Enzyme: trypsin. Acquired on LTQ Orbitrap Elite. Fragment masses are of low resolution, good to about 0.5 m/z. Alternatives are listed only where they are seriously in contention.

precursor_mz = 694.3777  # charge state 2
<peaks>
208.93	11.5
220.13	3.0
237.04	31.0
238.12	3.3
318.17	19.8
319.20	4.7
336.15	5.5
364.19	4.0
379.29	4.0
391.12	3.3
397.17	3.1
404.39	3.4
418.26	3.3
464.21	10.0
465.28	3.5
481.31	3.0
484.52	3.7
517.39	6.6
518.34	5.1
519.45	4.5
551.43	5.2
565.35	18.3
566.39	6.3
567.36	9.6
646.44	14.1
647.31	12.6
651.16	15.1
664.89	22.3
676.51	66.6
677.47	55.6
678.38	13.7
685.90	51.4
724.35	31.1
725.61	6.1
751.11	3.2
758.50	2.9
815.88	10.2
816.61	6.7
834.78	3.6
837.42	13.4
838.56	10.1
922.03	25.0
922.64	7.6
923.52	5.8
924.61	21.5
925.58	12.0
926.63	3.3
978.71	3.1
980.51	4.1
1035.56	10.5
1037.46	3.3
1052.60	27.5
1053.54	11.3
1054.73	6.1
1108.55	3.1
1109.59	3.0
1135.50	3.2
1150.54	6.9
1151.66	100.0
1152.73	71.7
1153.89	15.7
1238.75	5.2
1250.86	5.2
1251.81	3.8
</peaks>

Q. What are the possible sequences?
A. HVVQSISTQQEK[+4.0251]
Probability correct: 99%
Also possible: none close

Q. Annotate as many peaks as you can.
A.
mz,ion
724.35,y_6
837.42,y_7
924.61,y_8
1052.60,y_9
1151.66,y_10
237.04,b_2
336.15,b_3
464.21,b_4
551.43,b_5
980.51,b_9
1108.55,b_10
391.12,y_3-NH3
1035.56,y_9-NH3
567.36,y_10-H2O(2+)
220.13,b_2-NH3
318.17,b_3-H2O
646.44,b_6-H2O
465.28,b_4 M+1
925.58,y_8 M+1
1053.54,y_9 M+1
1152.73,y_10 M+1

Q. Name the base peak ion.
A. m/z 1151.66: y_10, the last 10 residues (VQSISTQQEK), charge 1+.

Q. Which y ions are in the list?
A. y6, y7, y8, y9 and y10.

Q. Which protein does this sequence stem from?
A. ATP synthase peripheral stalk subunit b, mitochondrial (ATP5PB, P24539), residues 222 to 233.